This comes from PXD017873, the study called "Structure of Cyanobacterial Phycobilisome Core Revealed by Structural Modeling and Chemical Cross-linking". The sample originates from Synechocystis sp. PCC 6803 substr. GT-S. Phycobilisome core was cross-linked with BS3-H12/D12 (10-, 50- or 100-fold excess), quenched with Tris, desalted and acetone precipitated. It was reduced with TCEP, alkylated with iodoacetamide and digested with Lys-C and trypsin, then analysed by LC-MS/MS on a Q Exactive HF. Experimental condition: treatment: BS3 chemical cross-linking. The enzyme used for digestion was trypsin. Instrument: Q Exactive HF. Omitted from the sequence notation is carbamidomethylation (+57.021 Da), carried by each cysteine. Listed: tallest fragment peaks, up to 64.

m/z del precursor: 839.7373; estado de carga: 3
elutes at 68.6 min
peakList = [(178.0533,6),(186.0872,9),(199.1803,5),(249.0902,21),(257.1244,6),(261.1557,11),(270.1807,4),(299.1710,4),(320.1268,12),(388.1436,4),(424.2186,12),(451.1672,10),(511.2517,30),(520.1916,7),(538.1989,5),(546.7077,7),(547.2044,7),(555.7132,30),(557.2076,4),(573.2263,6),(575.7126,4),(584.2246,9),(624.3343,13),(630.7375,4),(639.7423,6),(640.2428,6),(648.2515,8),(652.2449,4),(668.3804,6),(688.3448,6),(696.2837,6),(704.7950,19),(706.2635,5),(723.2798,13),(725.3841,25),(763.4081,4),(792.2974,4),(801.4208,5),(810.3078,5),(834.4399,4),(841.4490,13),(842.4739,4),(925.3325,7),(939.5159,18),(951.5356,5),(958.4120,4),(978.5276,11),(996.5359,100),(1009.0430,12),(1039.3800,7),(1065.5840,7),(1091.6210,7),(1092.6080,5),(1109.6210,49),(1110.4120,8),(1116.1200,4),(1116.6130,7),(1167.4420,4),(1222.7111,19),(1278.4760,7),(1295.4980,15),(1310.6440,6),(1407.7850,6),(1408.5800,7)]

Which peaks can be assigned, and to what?
y2: 261.16
y3: 424.22
y4: 511.25
y5: 624.33
y6: 725.38
y8: 939.52
y9: 996.54
y10: 1109.62
y11: 1222.71
y13: 1407.79
b2: 249.09
b3: 320.13
b4: 451.17
b5: 538.20
b6: 652.24
b7: 723.28
b8: 810.31
b9: 925.33
b10: 1039.38
b11: 1110.41
b12: 1167.44
b13: 1295.50
b14: 1408.58
y9-H2O: 978.53
b5-H2O: 520.19
b8-H2O: 792.30
b13-NH3: 1278.48
NA internal: 186.09
AGQ internal: 257.12
GQL internal: 299.17
NASD internal: 388.14

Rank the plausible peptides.
M[Oxidation]TAMSNASDNAGQLIGTLTLSYNK
How sure: 99%
Lower-ranked matches: nothing close

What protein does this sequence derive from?
ATP synthase gamma chain (atpG, P17253), residues 271 to 294.

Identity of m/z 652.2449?
m/z 652.2449 is identified as b6, representing the first 6 residues (MTAMSN), charge 1+.

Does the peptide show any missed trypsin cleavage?
Zero missed sites.